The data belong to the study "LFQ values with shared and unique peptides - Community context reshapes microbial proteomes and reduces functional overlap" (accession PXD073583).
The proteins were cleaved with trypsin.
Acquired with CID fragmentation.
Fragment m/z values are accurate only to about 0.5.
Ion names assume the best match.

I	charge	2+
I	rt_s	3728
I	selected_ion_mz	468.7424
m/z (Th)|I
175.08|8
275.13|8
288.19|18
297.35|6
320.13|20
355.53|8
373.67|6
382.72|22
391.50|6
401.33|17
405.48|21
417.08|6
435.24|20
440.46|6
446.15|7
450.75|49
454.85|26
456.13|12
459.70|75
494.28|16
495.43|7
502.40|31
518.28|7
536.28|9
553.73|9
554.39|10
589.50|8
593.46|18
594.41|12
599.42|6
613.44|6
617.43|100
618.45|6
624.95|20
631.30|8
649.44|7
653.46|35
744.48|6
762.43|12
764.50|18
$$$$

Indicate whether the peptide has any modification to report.
None to report.

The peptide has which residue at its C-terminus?
Arginine, symbol R.

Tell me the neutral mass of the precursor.
Subtract 1.00728 from the m/z and multiply the result by 2: 935.470 Da.

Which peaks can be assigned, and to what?
y1+ 175.08
y2+ 288.19
b3+ 320.13
y6++ 382.72
y3+ 401.33
b4-H2O+ 417.08
b4+ 435.24
p-H2O++ 459.70
y4+ 502.40
b5-H2O+ 518.28
b5+ 536.28
y5-H2O+ 599.42
y5+ 617.43
y5+ M+1 618.45
b6-H2O+ 631.30
b6+ 649.44
b7-H2O+ 744.48
b7+ 762.43
y6+ 764.50

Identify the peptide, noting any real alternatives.
  DGFDTLLR - 99%

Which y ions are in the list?
y1, y2, y3, y4, y5 and y6.

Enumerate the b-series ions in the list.
b3, b4, b5, b6 and b7.

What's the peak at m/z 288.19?
The ion observed at m/z 288.19 is y2+. It represents the last 2 residues (LR), charge 1+.